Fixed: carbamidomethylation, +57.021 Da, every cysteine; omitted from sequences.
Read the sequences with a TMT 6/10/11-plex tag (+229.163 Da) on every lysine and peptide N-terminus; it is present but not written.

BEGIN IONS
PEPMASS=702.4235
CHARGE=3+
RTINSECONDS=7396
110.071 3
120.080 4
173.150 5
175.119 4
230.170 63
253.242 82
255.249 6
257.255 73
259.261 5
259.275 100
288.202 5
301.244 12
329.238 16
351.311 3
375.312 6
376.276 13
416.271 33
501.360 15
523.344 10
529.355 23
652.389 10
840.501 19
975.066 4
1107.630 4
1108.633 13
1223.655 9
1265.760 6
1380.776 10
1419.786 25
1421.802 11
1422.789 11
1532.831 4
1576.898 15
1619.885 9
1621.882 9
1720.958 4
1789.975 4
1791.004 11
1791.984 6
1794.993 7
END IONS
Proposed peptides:
1. VSLPVDGAQKEFK (0.99)
Formula: C88[13C]12H164N19[15N]3O26
Calculated mass: 2104.2501 Da
Intensity explained: 37%
Marked peaks: 230.17 (intact tag), 416.27 (b2), 529.36 (b3), 840.50 (b6), 329.24 (b1), 1576.90 (y10), 501.36 (a3), 376.28 (y1), 301.24 (a1), 1380.78 (y8), 523.34 (y2), 652.39 (y3), 1265.76 (y7), 120.08 (F immonium)

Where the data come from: Organism: Mytilus galloprovincialis. Conditions of this sample: run type: fraction series; material: gills; mixed conditions: control, solvent control (acetone) and TDCPP 10 µg/L at 7 and 28 days; extract: high pH reversed-phase peptide fraction; fraction: fraction 6. The proteins underwent trypsin digestion. Run on LTQ Orbitrap Elite.